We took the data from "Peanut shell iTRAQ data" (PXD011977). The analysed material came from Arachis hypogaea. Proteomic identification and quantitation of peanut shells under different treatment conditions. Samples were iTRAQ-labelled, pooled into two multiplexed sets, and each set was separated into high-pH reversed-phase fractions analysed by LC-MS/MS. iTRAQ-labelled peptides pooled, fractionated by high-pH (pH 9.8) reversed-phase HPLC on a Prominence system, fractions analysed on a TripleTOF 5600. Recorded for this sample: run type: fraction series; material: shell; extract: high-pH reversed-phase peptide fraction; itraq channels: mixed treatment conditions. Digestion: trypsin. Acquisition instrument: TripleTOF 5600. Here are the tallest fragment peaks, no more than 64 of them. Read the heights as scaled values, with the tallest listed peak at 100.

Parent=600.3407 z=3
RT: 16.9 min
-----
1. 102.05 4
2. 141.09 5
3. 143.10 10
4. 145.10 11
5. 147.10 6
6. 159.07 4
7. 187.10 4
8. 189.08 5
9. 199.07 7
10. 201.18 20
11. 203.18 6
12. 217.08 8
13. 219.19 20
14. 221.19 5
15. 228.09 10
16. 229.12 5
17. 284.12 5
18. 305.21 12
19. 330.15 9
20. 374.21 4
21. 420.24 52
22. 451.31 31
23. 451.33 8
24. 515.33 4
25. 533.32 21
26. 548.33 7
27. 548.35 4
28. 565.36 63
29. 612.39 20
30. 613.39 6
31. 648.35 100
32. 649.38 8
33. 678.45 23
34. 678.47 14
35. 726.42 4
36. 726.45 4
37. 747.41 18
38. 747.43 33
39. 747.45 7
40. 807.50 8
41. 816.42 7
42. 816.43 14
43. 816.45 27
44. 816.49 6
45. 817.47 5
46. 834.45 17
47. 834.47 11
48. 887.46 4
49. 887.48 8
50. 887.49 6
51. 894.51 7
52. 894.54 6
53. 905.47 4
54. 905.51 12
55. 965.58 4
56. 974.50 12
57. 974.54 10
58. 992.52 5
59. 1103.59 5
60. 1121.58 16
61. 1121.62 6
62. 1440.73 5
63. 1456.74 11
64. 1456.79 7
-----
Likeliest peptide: [iTRAQ8plex]-DIDVSASELNK[iTRAQ8plex]
Estimated confidence: 99%
Calculated mass: 1797.9934 Da; Neutral mass: 1798.000 Da
What each peak is:
-----
1. 102.05 4 "n/a"
2. 141.09 5 "n/a"
3. 143.10 10 "n/a"
4. 145.10 11 "n/a"
5. 147.10 6 "n/a"
6. 159.07 4 "n/a"
7. 187.10 4 "n/a"
8. 189.08 5 "n/a"
9. 199.07 7 "n/a"
10. 201.18 20 "n/a"
11. 203.18 6 "n/a"
12. 217.08 8 "n/a"
13. 219.19 20 "n/a"
14. 221.19 5 "n/a"
15. 228.09 10 "n/a"
16. 229.12 5 "n/a"
17. 284.12 5 "n/a"
18. 305.21 12 "n/a"
19. 330.15 9 "n/a"
20. 374.21 4 "n/a"
21. 420.24 52 "b1"
22. 451.31 31 "y1"
23. 451.33 8 "n/a"
24. 515.33 4 "n/a"
25. 533.32 21 "b2"
26. 548.33 7 "y2-NH3"
27. 548.35 4 "n/a"
28. 565.36 63 "y2"
29. 612.39 20 "n/a"
30. 613.39 6 "n/a"
31. 648.35 100 "b3"
32. 649.38 8 "n/a"
33. 678.45 23 "y3"
34. 678.47 14 "n/a"
35. 726.42 4 "n/a"
36. 726.45 4 "n/a"
37. 747.41 18 "n/a"
38. 747.43 33 "b4"
39. 747.45 7 "n/a"
40. 807.50 8 "y4"
41. 816.42 7 "n/a"
42. 816.43 14 "b5-H2O"
43. 816.45 27 "n/a"
44. 816.49 6 "n/a"
45. 817.47 5 "n/a"
46. 834.45 17 "b5"
47. 834.47 11 "n/a"
48. 887.46 4 "n/a"
49. 887.48 8 "b6-H2O"
50. 887.49 6 "n/a"
51. 894.51 7 "y5"
52. 894.54 6 "n/a"
53. 905.47 4 "b6"
54. 905.51 12 "n/a"
55. 965.58 4 "y6"
56. 974.50 12 "b7-H2O"
57. 974.54 10 "n/a"
58. 992.52 5 "b7"
59. 1103.59 5 "n/a"
60. 1121.58 16 "b8"
61. 1121.62 6 "n/a"
62. 1440.73 5 "n/a"
63. 1456.74 11 "n/a"
64. 1456.79 7 "n/a"
-----